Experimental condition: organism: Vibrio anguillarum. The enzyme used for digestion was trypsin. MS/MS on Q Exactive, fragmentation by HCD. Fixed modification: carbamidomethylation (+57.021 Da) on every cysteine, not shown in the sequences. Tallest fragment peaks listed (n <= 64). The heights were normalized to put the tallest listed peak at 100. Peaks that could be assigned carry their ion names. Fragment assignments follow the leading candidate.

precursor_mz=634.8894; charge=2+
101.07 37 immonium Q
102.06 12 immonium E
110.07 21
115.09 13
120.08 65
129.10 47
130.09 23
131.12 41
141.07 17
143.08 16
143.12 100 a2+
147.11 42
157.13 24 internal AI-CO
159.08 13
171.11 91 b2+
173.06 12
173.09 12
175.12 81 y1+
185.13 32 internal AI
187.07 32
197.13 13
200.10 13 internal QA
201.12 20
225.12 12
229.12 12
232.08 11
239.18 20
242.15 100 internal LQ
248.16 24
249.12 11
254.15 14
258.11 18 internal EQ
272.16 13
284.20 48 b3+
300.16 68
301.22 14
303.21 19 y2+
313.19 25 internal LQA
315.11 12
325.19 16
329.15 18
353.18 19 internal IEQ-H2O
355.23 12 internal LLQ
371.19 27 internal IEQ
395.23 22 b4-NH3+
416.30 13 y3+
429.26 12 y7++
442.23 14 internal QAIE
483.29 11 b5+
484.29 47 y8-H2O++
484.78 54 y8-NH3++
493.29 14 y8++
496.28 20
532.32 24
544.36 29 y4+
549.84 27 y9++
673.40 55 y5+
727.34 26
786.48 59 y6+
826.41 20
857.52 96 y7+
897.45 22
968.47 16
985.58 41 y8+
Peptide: GLLQAIEQLKR
Confidence: 99%
Next best: none in contention
Mods: none; Formula: C56H101N17O16; Calculated monoisotopic mass: 1267.7612 Da; Error: +2.4 ppm; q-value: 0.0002; Precursor neutral mass: 1267.764 Da